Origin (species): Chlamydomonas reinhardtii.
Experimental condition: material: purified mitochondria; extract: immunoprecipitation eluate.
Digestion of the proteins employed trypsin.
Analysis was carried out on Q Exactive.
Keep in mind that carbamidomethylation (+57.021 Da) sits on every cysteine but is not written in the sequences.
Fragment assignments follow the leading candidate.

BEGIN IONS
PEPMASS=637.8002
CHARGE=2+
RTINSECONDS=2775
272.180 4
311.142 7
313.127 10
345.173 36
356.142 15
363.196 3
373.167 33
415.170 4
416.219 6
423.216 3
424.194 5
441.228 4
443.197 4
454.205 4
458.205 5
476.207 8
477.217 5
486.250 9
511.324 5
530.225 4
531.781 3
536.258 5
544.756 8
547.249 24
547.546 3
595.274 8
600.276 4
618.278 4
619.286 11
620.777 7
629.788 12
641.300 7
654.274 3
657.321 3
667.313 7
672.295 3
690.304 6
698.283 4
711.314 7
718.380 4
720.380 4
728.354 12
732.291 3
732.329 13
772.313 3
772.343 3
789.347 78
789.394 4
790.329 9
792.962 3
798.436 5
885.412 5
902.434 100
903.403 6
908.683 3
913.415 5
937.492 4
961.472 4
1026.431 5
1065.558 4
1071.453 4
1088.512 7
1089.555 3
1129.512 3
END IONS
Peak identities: 476.207 y4 | 547.249 y5 | 618.278 y6 | 732.329 y7 | 789.347 y8 | 902.434 y9 | 1088.512 y10 | 544.756 y10^2+ | 373.167 b2 | 486.250 b3 | 657.321 b5 | 728.354 b6 | 458.205 y4-H2O | 530.225 y5-NH3 | 600.276 y6-H2O | 772.313 y8-NH3 | 885.412 y9-NH3 | 711.314 b6-NH3 | 1026.431 b9-NH3 | 345.173 a2
Sequence: WWIGNAAEDGR
Chance of being right: 99%
Chemical formula: C57H79N17O17
Error: +1.5 ppm
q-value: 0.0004
Source protein: Acyl-coenzyme A oxidase (CHLRE_05g232002v5, A0A2K3DRX6)
Observed mass: 1273.586 Da